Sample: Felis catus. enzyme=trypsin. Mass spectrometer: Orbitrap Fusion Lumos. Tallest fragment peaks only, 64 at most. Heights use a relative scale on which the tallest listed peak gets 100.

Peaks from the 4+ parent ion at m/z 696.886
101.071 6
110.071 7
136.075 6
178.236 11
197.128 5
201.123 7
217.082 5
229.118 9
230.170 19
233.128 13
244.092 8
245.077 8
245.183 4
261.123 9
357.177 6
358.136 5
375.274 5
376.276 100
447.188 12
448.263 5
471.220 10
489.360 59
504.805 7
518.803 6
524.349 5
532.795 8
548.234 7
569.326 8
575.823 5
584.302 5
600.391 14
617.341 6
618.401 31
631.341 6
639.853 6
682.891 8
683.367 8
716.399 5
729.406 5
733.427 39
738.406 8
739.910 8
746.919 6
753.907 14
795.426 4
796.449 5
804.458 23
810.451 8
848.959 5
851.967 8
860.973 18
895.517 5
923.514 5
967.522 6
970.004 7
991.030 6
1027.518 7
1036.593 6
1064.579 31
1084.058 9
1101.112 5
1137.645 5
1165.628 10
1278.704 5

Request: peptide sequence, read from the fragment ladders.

Given a precursor m/z of 696.886 and a charge of 4+, the neutral mass equals 2783.515 Da.

The y-ion series, read from the C-terminus, with a start of 19.018 (water plus a proton):
y1 376.276: +357.258 = K(+229.16)
y2 489.360: +113.084 = L/I
y3 618.401: +129.041 = E
y4 733.427: +115.026 = D
y5 804.458: +71.031 = A
y6 967.522: +163.064 = Y
y7 1064.579: +97.057 = P
y8 1165.628: +101.049 = T
y9 1278.704: +113.076 = L/I
Intact peptide (MH+) less the final y ion: 1505.82 = an open gap

b fragments, read from the N-terminus, starting with one proton (1.007):
b2 229.118: +228.111 = a gap (could be D + L/I, or E + V, or M + P, in either order)
b3 357.177: +128.059 = Q
b4 471.220: +114.043 = N
b5 584.302: +113.082 = L/I

Given the precursor mass, the b ion at 584.302 and the y ion at 1278.704 break bonds that are 922.52 apart: an open gap

That gives {228.111}QNL{922.52}LTPYADELK[TMT6plex]; these steps do not settle the rest. L stands for leucine or isoleucine, which have the same mass.

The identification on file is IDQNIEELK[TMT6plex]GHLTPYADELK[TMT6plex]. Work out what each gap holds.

228.111: ID, 228.111 by calculation
922.52: EELK[TMT6plex]GH, 922.508 by calculation
Peptide mass: 2783.511 Da (calculated).

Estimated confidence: very high, 99%
Ion assignments: 376.276 y1 | 489.360 y2 | 733.427 y4 | 618.401 y3 | 1064.579 y7 | 804.458 y5 | 230.170 intact tag | 860.973 b13++ | 753.907 b11++ | 600.391 y3-H2O | 233.128 int PY-CO | 447.188 int PYAD | 1165.628 y8 | 471.220 b4 | 261.123 int PY | 1084.058 b17++ | 229.118 b2 | 810.451 b12++ | 245.077 int DE | 244.092 int DQ | 851.967 b13-H2O++ | 532.795 y7++ | 110.071 Imm-H | 201.123 a2 | 101.071 Imm-Q | 991.030 b15++ | 1036.593 y14++ | 357.177 b3 | 967.522 y6 | 136.075 Imm-Y | 631.341 y9-NH3++ | 639.853 y9++ | 217.082 int DE-CO | 1101.112 y15++ | 584.302 b5 | 358.136 int DQN | 716.399 y4-NH3 | 1278.704 y9 | 245.183 y2++